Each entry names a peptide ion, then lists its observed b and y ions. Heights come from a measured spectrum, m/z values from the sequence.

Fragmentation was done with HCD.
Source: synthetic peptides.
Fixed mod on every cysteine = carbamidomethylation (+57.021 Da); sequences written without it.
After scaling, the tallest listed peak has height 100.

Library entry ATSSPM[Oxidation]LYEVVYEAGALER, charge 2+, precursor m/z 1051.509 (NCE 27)
173.092 7 b2
175.119 8 y1
304.162 7 y2
347.156 4 b4
417.246 10 y3
444.209 2 b5
488.283 5 y4
545.304 23 y5
591.244 5 b6
616.341 27 y6
704.328 8 b7
745.384 26 y7
867.392 7 b8
878.435 100 y15++
908.447 71 y8
921.951 10 y16++
965.467 1 y17++
996.434 6 b9
1007.516 57 y9
1095.503 8 b10
1106.584 39 y10
1194.571 6 b11
1235.627 53 y11
1357.634 2 b12
1398.690 43 y12
1511.774 16 y13
1658.809 3 y14
1755.862 12 y15

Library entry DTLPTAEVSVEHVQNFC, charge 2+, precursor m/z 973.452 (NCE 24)
179.048 13 y1
217.082 6 b2
326.117 15 y2
330.166 3 b3
427.219 1 b4
440.160 10 y3
528.266 2 b5
568.218 4 y4
599.304 5 b6
667.287 1 y5
728.346 5 b7
804.346 5 y6
808.872 100 y14++
810.897 3 b15++
827.415 7 b8
865.414 12 y15++
884.431 7 b16++
914.447 2 b9
915.938 1 y16++
933.388 8 y7
1032.457 7 y8
1119.489 23 y9
1218.557 11 y10
1279.616 2 b12
1347.600 12 y11
1378.685 5 b13
1418.637 7 y12
1506.743 8 b14
1519.685 3 y13
1616.737 18 y14
1620.786 6 b15
1767.855 2 b16

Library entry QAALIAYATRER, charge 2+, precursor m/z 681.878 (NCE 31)
136.074 3 immonium Y
175.119 97 y1
200.103 71 b2
271.140 100 b3
304.162 13 y2
384.224 68 b4
398.209 5 y6++
433.728 8 y7++
460.263 6 y3
490.270 12 y8++
497.308 14 b5
546.812 18 y9++
561.310 11 y4
568.345 9 b6
582.330 34 y10++
594.822 4 b11++
617.849 27 y11++
632.347 20 y5
731.409 2 b7
795.411 38 y6
866.448 82 y7
979.532 47 y8
1059.595 7 b10
1092.616 18 y9
1163.653 20 y10
1188.637 49 b11
1234.690 5 y11

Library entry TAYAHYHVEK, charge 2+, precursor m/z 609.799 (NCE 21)
147.113 15 y1
173.092 17 b2
276.155 18 y2
336.155 21 b3
375.224 9 y3
406.706 5 y6++
407.193 10 b4
442.225 7 y7++
472.225 3 b8++
512.283 14 y4
523.756 100 y8++
536.746 29 b9++
544.251 15 b5
559.275 15 y9++
675.346 23 y5
707.315 10 b6
812.405 31 y6
844.374 11 b7
883.442 24 y7
943.442 19 b8
1046.505 19 y8
1072.485 22 b9

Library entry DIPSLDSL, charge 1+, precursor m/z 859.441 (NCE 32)
219.134 10 y2
229.118 9 b2
413.203 100 b4
447.245 5 y4
526.287 11 b5
534.277 3 y5
631.330 75 y6
641.314 5 b6
728.346 9 b7

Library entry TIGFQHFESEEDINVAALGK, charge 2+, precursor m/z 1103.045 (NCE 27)
147.113 5 y1
204.134 38 y2
215.139 8 b2
272.160 10 b3
317.218 48 y3
388.255 45 y4
419.229 7 b4
459.293 50 y5
547.287 7 b5
558.361 13 y6
672.404 25 y7
684.346 37 b6
710.804 28 b12++
767.346 13 b13++
785.488 23 y8
824.368 62 b14++
829.905 48 y15++
831.415 35 b7
873.902 57 b15++
893.934 15 y16++
909.421 33 b16++
944.939 22 b17++
960.457 38 b8
967.468 22 y17++
995.979 100 y18++
1001.481 7 b18++
1029.557 15 y10
1047.489 12 b9
1052.521 8 y19++
1158.600 15 y11
1176.532 15 b10
1245.632 37 y12
1305.575 15 b11
1374.675 42 y13
1420.602 35 b12
1521.743 48 y14
1533.686 35 b13
1647.729 18 b14
1658.802 38 y15
1746.797 32 b15
1786.861 5 y16
1817.834 23 b16
1888.871 23 b17
1990.950 3 y18

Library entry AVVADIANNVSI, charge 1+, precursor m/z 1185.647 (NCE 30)
171.113 21 b2
270.181 35 b3
341.218 21 b4
456.245 100 b5
569.329 84 b6
640.366 27 b7
868.452 38 b9
967.521 42 b10

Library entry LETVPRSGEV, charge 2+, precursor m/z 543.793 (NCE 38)
118.086 3 y1
243.134 38 b2
322.672 2 y6++
344.182 11 b3
547.283 3 y5
644.336 100 y6
743.405 17 y7
844.452 81 y8
969.500 2 b9
973.495 16 y9

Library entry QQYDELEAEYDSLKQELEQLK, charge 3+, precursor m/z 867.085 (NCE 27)
147.113 10 y1
257.124 33 b2
260.197 10 y2
388.255 10 y3
420.188 5 b3
508.293 5 y8++
517.298 10 y4
608.351 14 y10++
630.382 10 y5
665.864 10 y11++
747.396 29 y12++
811.917 24 y13++
847.436 86 y14++
887.483 14 y7
911.957 100 y15++
968.499 71 y16++
1015.578 14 y8
1033.020 38 y17++
1090.534 57 y18++
1172.066 62 y19++
1215.694 5 y10
1330.721 5 y11

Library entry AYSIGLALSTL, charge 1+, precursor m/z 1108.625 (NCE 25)
233.150 4 y2
320.182 6 y3
322.140 6 b3
433.266 3 y4
435.224 6 b4
492.245 11 b5
504.303 8 y5
605.329 41 b6
617.387 8 y6
674.408 15 y7
676.366 100 b7
787.492 15 y8
789.451 65 b8
874.524 13 y9
876.483 27 b9
977.530 8 b10

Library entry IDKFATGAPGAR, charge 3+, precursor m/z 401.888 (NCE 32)
175.119 26 y1
200.619 58 y4++
229.118 3 b2
246.156 4 y2
303.178 47 y3
357.213 1 b3
400.230 100 y4
471.267 4 y5
488.272 2 y10++
504.282 2 b4
515.272 1 b11++
528.289 25 y6
575.319 2 b5
629.337 10 y7
676.366 1 b6
700.374 12 y8
733.388 3 b7
847.442 10 y9

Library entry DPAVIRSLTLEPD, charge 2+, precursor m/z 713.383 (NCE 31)
134.045 5 y1
213.087 3 b2
231.098 100 y2
284.124 10 b3
360.140 2 y3
383.193 4 b4
477.274 3 b9++
533.816 1 b10++
652.378 2 b6
852.494 4 b8
930.489 2 y8
953.541 8 b9
1043.573 6 y9
1066.625 11 b10
1142.642 2 y10
1195.668 52 b11